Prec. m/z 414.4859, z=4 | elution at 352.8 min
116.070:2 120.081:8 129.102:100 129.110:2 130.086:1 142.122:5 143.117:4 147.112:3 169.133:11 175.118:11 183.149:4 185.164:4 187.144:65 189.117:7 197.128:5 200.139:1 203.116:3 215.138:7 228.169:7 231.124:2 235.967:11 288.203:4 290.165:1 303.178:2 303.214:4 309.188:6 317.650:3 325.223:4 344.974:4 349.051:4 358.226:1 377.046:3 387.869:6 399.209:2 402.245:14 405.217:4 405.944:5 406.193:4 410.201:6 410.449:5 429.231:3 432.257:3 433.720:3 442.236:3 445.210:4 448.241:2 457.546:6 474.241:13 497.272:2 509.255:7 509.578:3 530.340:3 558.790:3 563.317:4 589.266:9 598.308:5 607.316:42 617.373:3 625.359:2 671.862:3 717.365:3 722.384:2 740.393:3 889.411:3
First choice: TIVKPVKGDKN[Deamidated]GNQR
Reliability: 99%
Mass error: -1.0 ppm
Assigned peaks:
m/z 175.118: y1 +R
m/z 303.178: y2 +Q
m/z 474.241: y4 +GN
m/z 589.266: y5 +N[Deamidated]
m/z 717.365: y6 +K
m/z 889.411: y8 +GD
m/z 445.210: y8²⁺
m/z 509.255: y9²⁺ +K
m/z 558.790: y10²⁺ +V
m/z 607.316: y11²⁺ +P
m/z 405.217: y11³⁺
m/z 215.138: b2 +TI
m/z 399.209: y3-H2O
m/z 598.308: y11-H2O²⁺
m/z 197.128: b2-H2O
m/z 187.144: a2
m/z 325.223: int VKP
m/z 497.272: int PVKGD

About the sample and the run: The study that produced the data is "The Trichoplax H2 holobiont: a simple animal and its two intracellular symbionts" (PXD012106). Organism: Trichoplax sp. H2. Experimental condition: material: whole animals. Proteolysis was carried out with trypsin. Setup: Q Exactive, HCD.